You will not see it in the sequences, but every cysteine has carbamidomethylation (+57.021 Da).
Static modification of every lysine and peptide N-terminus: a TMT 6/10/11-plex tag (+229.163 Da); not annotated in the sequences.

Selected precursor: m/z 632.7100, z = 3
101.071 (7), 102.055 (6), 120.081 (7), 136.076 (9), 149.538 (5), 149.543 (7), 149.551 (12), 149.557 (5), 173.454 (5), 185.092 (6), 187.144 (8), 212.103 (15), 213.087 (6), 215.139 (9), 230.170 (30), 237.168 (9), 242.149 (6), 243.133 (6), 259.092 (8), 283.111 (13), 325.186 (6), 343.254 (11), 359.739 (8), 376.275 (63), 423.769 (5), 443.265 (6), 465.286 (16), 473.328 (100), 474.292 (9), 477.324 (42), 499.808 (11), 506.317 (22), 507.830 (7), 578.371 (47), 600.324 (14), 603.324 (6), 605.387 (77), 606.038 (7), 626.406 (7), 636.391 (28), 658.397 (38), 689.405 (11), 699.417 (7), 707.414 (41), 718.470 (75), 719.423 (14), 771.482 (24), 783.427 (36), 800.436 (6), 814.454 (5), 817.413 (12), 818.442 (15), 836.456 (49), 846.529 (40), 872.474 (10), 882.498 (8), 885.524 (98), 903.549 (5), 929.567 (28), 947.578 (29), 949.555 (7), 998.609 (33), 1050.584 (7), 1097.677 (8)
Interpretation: LYVIQTLEETTK (99%)
Elemental formula: C81[13C]8H148N16[15N]2O26; Calculated monoisotopic mass: 1895.1021 Da; Mass error: +3.2 ppm; Share of listed intensity explained: 50%; Backbone bonds with an ion: 11 of 11; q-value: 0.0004; Species: Homo sapiens; Stretches of unproven order: none
Peak identities:
* 101.071 = imm(Q)
* 102.055 = imm(E)
* 136.076 = imm(Y)
* 187.144 = int(TL-CO)
* 215.139 = int(TL)
* 230.170 = cleaved tag
* 242.149 = int(IQ)
* 243.133 = int(LE)
* 259.092 = int(EE)
* 343.254 = b1
* 376.275 = y1
* 477.324 = y2
* 506.317 = b2
* 578.371 = y3
* 605.387 = b3
* 689.405 = y4-H2O
* 707.414 = y4
* 718.470 = b4
* 818.442 = y5-H2O
* 836.456 = y5
* 846.529 = b5
* 929.567 = b6-H2O
* 947.578 = b6
* 1050.584 = y7

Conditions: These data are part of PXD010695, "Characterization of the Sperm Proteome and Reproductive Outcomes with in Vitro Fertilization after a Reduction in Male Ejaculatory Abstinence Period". Sampled organism(s): Homo sapiens. Digestion was done with trypsin. Spectra were recorded on Orbitrap Fusion using HCD fragmentation.